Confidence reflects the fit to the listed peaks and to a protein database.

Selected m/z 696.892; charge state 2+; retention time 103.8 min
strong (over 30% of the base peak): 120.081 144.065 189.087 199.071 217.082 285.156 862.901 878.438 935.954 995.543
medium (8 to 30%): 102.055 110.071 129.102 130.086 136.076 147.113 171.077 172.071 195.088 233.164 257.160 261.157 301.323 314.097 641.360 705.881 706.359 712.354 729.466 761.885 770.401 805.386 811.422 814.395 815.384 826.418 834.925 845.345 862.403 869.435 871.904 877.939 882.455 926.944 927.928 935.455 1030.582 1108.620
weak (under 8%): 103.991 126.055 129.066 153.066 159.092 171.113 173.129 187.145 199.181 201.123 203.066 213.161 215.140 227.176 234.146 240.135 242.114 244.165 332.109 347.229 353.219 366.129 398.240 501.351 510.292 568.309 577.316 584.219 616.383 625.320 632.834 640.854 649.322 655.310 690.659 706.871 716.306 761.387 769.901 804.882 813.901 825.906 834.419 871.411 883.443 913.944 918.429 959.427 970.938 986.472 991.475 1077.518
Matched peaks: y1 +K 147.113, y2 +S 234.146, y3 +I 347.229, y4 +Y 510.292, y5 +D 625.320, y6 +S 712.354, y7 +V 811.422, y8 +A 882.455, y9 +L 995.543, y10 +I 1108.620, b2 +GN 172.071, b3 +I 285.156, b4 +I 398.240, y1-H2O 129.102, y1-NH3 130.086, a3 257.160, imm Y 136.076
Candidates:
1) GNIILAVSDYISK	firm
Modifications: none
Bond coverage: 11 of 12
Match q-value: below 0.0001
Source protein: Constitutive coactivator of peroxisome proliferator-activated receptor gamma (Fam120b, Q6RI63)
Protein's organism: Mus musculus

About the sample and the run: Derived from Mus musculus. Experimental condition: strain: C57BL/10J; extract: SDS lysate, MED FASP LysC and trypsin digest. The digestion used trypsin. The spectra come from Q Exactive HF, and fragmentation was by HCD.